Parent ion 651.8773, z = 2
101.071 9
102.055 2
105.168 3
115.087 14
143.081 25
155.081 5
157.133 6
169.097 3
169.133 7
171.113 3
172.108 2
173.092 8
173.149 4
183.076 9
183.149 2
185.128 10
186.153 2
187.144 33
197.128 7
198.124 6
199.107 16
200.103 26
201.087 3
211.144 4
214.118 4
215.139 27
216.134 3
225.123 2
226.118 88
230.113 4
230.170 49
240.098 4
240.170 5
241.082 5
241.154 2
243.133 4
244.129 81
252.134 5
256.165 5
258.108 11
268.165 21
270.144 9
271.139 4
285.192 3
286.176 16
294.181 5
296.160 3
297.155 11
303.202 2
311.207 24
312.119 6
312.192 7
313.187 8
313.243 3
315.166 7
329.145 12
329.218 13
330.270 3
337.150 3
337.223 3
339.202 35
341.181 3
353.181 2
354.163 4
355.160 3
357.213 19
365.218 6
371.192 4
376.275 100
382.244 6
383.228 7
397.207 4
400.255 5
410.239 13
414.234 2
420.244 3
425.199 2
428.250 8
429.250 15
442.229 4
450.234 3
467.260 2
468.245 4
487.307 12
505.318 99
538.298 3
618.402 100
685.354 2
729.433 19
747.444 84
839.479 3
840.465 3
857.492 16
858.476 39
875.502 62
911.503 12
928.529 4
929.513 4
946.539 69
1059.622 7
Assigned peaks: 376.275 -> y_1; 505.318 -> y_2; 618.402 -> y_3; 747.444 -> y_4; 875.502 -> y_5; 946.539 -> y_6; 1059.622 -> y_7; 143.081 -> b_2; 244.129 -> b_3; 357.213 -> b_4; 428.250 -> b_5; 685.354 -> b_7; 487.307 -> y_2-H2O; 729.433 -> y_4-H2O; 857.492 -> y_5-H2O; 858.476 -> y_5-NH3; 429.250 -> y_5-H2O++; 928.529 -> y_6-H2O; 929.513 -> y_6-NH3; 226.118 -> b_3-H2O; 339.202 -> b_4-H2O; 410.239 -> b_5-H2O; 538.298 -> b_6-H2O; 115.087 -> a_2; 216.134 -> a_3; 329.218 -> a_4; 400.255 -> a_5; 155.081 -> int(AT-H2O); 157.133 -> int(LA-CO); 172.108 -> int(AQ-CO); 173.092 -> int(AT); 185.128 -> int(LA); 187.144 -> int(TL-CO); 197.128 -> int(TL-H2O); 200.103 -> int(AQ); 215.139 -> int(TL); 225.123 -> int(EL-H2O); 230.113 -> int(QE-CO); 240.098 -> int(QE-H2O); 243.133 -> int(EL); 258.108 -> int(QE); 268.165 -> int(ATL-H2O); 286.176 -> int(ATL); 313.187 -> int(LAQ); 329.145 -> int(AQE); 353.181 -> int(QEL-H2O); 371.192 -> int(QEL); 414.234 -> int(TLAQ); 442.229 -> int(LAQE); 101.071 -> immonium Q; 102.055 -> immonium E; 230.170 -> tag ion
First choice: AATLAQELEK(tmt) (99%)
Modifications: a TMT 6/10/11-plex tag on K10
Theoretical neutral mass: 1301.7394 Da
Explained intensity: 83%
Cleavages seen: 8 of 9
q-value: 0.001
Observed mass: 1301.740 Da

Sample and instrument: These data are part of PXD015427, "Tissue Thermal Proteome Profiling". The origin of the sample is Rattus norvegicus. For digestion, trypsin was used. Which instrument and fragmentation? Q Exactive and HCD.